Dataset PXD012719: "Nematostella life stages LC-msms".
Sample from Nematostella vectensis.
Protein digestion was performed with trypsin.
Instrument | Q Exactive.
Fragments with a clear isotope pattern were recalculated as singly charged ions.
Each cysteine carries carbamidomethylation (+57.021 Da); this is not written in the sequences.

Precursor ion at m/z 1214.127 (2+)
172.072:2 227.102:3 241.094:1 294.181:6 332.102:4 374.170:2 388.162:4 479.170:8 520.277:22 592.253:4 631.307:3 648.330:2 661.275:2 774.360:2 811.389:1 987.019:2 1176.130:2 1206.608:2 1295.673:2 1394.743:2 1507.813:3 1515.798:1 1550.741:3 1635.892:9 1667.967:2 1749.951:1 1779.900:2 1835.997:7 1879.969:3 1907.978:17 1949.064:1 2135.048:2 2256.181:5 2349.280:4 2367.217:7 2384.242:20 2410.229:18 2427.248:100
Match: [Carbamyl]-QCFLSLGALVNRITYQPEFK
Chance of being right: 90%
Mods: carbamylation on the N-terminus
Calculated monoisotopic mass: 2426.2417 Da
Explained intensity: 74%
Bonds covered: 13 of 19
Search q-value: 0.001
Protein: Vitellogenin (NEMVEDRAFT_v1g205229, A7S177)
Protein positions: 515-534
Order taken from the database: S5-L6, G7-A8, N11-I13, P17-E18, F19-K20
Fragment matches:
b1	172.07
y2	294.18
b2	332.10
int(PEF)	374.17
b3	479.17
y4	520.28
b4	592.25
y5-NH3	631.31
y5	648.33
b5-H2O	661.28
b6-H2O	774.36
y6	811.39
y10	1295.67
y11	1394.74
y12	1507.81
b13	1515.80
y14	1635.89
b15	1779.90
y16	1836.00
b16	1907.98
y17	1949.06
y19	2256.18
prec	2427.25